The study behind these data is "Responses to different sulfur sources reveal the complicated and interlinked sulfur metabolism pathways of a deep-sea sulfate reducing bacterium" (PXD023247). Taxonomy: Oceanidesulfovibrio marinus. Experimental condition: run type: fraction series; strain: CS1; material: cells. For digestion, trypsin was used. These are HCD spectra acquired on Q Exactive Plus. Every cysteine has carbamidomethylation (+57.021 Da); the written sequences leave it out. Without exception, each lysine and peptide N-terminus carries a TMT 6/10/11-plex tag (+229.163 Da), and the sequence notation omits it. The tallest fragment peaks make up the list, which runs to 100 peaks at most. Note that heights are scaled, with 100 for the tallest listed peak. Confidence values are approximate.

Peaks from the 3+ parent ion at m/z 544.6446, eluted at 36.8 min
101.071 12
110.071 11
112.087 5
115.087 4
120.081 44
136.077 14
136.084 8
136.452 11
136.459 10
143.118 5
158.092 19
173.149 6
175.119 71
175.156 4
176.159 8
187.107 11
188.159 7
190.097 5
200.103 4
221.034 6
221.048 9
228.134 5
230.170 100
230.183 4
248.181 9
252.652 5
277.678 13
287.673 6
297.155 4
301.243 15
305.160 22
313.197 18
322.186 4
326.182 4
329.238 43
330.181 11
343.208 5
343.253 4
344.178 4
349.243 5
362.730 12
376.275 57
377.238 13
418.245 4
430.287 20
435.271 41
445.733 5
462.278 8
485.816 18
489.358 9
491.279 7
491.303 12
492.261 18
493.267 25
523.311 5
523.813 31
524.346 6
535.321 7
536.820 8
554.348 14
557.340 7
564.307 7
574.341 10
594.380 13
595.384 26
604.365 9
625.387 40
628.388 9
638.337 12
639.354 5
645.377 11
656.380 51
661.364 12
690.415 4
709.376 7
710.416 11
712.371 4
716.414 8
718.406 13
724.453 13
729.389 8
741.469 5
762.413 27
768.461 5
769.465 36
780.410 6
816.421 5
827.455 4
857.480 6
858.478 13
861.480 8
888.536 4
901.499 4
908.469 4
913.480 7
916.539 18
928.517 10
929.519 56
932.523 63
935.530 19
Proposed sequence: VPQAVQAAM(ox)DK
Est. probability: 0.99
Runners-up: none found
Chemical formula: C65[13C]8H124N16[15N]2O21S; Monoisotopic mass: 1630.9118 Da; Matched intensity: 26%; Bonds covered: 9 of 10; Protein: Pyruvate:ferredoxin oxidoreductase (nifJ, A0ABX6NC80); Position in protein: 239-249; Protein's organism: Oceanidesulfovibrio marinus; Residues whose order the peaks leave open: P2-Q3
Peak annotations: 101.071: immonium Q; 230.170: whole tag; 301.243: a(1); 329.238: b(1); 376.275: y(1); 445.733: y(6)-18^2; 491.303: y(2); 523.311: p-64^3; 554.348: b(3); 574.341: y(3)-64; 625.387: b(4); 638.337: y(3); 645.377: y(4)-64; 709.376: y(4); 716.414: y(5)-64; 724.453: b(5); 780.410: y(5); 908.469: y(6)